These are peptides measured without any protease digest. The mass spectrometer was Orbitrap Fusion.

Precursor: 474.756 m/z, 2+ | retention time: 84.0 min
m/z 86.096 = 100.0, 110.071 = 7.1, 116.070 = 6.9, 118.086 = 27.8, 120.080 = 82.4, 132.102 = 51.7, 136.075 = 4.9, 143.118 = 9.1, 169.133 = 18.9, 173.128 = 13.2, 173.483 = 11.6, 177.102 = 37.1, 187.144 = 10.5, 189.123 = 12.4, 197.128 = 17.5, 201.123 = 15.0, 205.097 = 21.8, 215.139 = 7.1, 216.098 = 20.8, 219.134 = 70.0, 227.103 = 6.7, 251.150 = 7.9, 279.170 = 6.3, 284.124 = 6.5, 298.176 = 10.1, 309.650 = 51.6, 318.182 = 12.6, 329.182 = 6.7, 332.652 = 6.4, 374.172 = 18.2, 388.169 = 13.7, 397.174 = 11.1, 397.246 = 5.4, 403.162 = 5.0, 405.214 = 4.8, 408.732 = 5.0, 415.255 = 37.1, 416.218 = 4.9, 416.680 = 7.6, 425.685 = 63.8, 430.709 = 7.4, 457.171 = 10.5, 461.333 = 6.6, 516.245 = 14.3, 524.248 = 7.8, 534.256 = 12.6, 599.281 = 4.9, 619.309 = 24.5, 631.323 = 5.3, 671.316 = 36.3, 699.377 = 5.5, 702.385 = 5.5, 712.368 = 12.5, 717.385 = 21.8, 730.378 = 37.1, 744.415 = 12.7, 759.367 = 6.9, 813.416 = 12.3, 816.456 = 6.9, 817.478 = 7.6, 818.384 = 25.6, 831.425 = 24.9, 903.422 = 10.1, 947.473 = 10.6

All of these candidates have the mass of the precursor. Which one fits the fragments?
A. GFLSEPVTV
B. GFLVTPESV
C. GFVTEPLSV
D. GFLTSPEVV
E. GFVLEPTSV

The answer is GFLSEPVTV, option A.

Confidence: near certain, 99%
Annotation: immonium L/I = 86.096, y1 = 118.086, immonium F = 120.080, internal PV-CO = 169.133, a2 = 177.102, internal PV = 197.128, y2-H2O = 201.123, b2 = 205.097, y2 = 219.134, internal EP = 227.103, internal PVT = 298.176, b3 = 318.182, y4-H2O = 397.246, b4 = 405.214, y4 = 415.255, b5-H2O = 516.245, b5 = 534.256, a7 = 702.385, b7-H2O = 712.368, b7 = 730.378, y7 = 744.415, b8-H2O = 813.416, b8 = 831.425